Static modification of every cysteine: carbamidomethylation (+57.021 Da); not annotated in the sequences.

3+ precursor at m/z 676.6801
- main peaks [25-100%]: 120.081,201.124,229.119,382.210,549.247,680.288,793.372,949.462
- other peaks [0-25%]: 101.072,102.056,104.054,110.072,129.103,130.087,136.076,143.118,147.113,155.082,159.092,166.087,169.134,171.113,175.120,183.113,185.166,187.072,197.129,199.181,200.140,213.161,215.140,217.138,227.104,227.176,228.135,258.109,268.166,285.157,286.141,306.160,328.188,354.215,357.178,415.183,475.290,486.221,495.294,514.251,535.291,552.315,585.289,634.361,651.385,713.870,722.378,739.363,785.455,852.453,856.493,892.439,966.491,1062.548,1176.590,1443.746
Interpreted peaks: {"y1": 175.120, "y2": 306.160, "y4": 549.247, "y5": 680.288, "y6": 793.372, "y7": 892.439, "y8": 949.462, "y9": 1062.548, "y10": 1176.590, "y13": 1443.746, "y13²⁺": 722.378, "b2": 229.119, "b3": 328.188, "b5": 514.251, "b6": 585.289, "b8": 739.363, "b9": 852.453, "b10": 966.491, "y13-NH3²⁺": 713.870, "a2": 201.124, "internal GL-CO": 143.118, "internal PG": 155.082, "internal GL": 171.113, "internal VI-CO": 185.166, "internal DA": 187.072, "internal LN-CO": 200.140, "internal VI": 213.161, "internal LN": 228.135, "internal DAA": 258.109, "internal PGL": 268.166, "internal GLN": 285.157, "internal VDA": 286.141, "internal VDAA": 357.178, "internal PGLN": 382.210, "internal EVDA": 415.183, "internal PGLNL": 495.294, "internal PGLNLG": 552.315, "imm(E)": 102.056, "imm(M)": 104.054}
First choice: VEVDAAPGLNLGVIMNEMR
Match confidence: 0.99
Modifications: none | Theoretical neutral mass: 2027.0180 Da | Protein: Keratin, type I cytoskeletal 20 (KRT20, P35900) | Residues: 225-243 | Species: Homo sapiens | Observed mass: 2027.018 Da

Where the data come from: Biological source: Homo sapiens. The sample: material: bladder tissue; method: LC-MS/MS, Q Exactive HF. The fragments were produced by HCD.